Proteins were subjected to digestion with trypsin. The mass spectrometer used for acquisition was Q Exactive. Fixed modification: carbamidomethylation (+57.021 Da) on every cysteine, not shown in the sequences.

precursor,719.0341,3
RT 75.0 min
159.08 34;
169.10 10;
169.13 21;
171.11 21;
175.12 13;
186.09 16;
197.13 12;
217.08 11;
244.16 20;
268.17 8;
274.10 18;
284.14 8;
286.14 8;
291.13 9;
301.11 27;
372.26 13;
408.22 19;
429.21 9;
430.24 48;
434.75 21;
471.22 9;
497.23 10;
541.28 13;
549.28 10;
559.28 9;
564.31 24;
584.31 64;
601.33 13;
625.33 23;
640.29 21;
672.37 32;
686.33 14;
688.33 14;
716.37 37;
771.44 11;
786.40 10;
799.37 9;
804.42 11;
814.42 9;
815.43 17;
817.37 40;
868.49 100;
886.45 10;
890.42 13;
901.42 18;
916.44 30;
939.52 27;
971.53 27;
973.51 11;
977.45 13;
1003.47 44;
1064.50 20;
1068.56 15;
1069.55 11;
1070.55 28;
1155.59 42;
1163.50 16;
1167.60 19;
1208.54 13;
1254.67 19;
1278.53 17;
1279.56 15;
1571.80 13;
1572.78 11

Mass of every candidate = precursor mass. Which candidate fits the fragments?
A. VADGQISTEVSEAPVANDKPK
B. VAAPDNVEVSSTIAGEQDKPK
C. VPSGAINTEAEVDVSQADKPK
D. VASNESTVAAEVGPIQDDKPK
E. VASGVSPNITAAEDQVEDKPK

Candidate A, VADGQISTEVSEAPVANDKPK. Matched b and y ions: 18 for A, 3 for B, 3 for C, 3 for D and 4 for E.

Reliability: firm, 99%
Annotation:
171.11,b2
244.16,y2
268.17,int APV
286.14,b3
301.11,int DGQ
372.26,y3
429.21,int ANDK
434.75,y8++
471.22,b5
497.23,int PVAND
584.31,b6
601.33,y5
625.33,int PVANDK
672.37,y6
771.44,y7
786.40,y15++
868.49,y8
901.42,b9
939.52,y9
1068.56,y10
1155.59,y11
1254.67,y12
1571.80,y15